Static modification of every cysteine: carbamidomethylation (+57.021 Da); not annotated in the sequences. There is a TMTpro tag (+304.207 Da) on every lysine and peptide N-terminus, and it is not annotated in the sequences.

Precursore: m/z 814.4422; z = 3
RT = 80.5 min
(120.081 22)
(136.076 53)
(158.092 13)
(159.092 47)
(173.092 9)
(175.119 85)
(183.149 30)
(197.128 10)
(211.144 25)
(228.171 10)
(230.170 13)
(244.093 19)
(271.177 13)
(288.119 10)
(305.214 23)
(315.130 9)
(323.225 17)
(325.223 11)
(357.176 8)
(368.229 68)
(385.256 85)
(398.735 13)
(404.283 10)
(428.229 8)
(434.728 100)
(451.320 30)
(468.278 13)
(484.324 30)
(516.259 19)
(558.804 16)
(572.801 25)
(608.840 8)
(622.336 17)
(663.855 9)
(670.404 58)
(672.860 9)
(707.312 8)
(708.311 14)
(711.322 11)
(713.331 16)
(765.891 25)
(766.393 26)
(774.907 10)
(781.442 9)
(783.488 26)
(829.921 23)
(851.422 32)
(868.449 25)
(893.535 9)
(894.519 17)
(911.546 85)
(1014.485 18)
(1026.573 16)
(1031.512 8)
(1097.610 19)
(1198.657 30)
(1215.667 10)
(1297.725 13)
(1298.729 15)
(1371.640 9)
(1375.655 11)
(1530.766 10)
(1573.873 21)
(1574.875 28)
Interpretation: YREDYLVTADQLWVPLR, probability 99%
Modifications: only the fixed ones
Molecular formula: C107[13C]7H174N26[15N]2O31
Theoretical neutral mass: 2440.3075 Da
Precursor error: -1.1 ppm
Bonds covered: 13 of 16
Organism: Rattus norvegicus
Precursor neutral mass: 2440.305 Da
Fragment annotation:
- 175.119: y1
- 385.256: y3
- 484.324: y4
- 670.404: y5
- 783.488: y6
- 911.546: y7
- 1026.573: y8
- 1097.610: y9
- 1198.657: y10
- 1297.725: y11
- 1573.873: y13
- 468.278: b1
- 868.449: b4
- 434.728: b4^2+
- 1031.512: b5
- 516.259: b5^2+
- 572.801: b6^2+
- 622.336: b7^2+
- 672.860: b8^2+
- 1530.766: b10
- 765.891: b10^2+
- 829.921: b11^2+
- 158.092: y1-NH3
- 271.177: y2-NH3
- 368.229: y3-NH3
- 894.519: y7-NH3
- 851.422: b4-NH3
- 1014.485: b5-NH3
- 663.855: b8-H2O^2+
- 173.092: internal-TA
- 183.149: internal-PL-CO
- 197.128: internal-VP
- 211.144: internal-PL
- 244.093: internal-DQ
- 288.119: internal-TAD
- 315.130: internal-ADQ
- 357.176: internal-DQL
- 428.229: internal-QLW
- 136.076: imm Y
- 159.092: imm W
- 305.214: cleaved tag
- 766.393: b10^2+ 13C
- 1298.729: y11 13C
- 1574.875: y13 13C

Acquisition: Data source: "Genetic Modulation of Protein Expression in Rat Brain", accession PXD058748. Material from Rattus norvegicus was analysed. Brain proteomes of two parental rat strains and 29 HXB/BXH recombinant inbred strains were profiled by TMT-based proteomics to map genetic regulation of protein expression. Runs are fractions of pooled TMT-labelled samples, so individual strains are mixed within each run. Recorded for this sample: material: whole brain. enzyme=trypsin. The spectra come from Orbitrap Fusion, and fragmentation was by HCD.